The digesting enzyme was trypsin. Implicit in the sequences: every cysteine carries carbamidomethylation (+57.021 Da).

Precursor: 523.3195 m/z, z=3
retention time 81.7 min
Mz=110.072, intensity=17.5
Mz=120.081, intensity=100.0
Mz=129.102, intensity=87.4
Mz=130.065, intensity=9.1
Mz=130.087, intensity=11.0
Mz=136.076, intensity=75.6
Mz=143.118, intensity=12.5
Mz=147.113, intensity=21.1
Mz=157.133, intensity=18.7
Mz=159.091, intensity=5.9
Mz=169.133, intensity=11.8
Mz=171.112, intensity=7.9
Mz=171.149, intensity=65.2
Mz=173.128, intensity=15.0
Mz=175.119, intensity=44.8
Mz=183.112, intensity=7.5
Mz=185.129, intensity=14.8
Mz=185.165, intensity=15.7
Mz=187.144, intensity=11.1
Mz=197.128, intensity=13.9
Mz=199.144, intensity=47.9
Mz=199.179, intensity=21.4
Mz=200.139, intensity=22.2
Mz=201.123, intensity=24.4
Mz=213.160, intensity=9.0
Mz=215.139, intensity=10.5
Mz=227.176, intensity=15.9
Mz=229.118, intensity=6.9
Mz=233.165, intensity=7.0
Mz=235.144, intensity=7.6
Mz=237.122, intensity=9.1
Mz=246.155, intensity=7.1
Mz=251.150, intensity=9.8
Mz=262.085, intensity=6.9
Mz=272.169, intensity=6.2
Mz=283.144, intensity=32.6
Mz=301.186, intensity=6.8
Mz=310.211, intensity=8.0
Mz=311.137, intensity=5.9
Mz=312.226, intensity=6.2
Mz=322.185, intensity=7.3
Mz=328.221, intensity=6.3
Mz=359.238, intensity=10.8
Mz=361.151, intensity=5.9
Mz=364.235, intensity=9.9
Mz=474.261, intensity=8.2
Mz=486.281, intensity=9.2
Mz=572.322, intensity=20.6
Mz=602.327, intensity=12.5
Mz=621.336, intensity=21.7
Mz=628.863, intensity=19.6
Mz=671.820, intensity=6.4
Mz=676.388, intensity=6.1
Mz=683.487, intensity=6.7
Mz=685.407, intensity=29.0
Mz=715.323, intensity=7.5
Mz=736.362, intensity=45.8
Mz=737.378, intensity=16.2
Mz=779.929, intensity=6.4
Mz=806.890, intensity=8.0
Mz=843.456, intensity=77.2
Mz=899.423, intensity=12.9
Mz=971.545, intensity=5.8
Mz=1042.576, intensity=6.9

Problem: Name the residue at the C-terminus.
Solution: Arginine [R].

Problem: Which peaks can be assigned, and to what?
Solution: a2 at 171.149, y1 at 175.119, b2 at 199.144, int. TAK at 301.186, int. LLT-H2O at 310.211, b3 at 312.226, int. LLT at 328.221, y8^2+ at 486.281, y10^2+ at 572.322, y11^2+ at 628.863, y12^2+ at 685.407, y7 at 843.456, y8 at 971.545, y9 at 1042.576

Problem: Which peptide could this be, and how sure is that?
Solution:
1. VVLLTAKPETILDR [99%]

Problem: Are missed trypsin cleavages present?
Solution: The peptide contains none.

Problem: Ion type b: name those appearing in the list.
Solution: b2 and b3.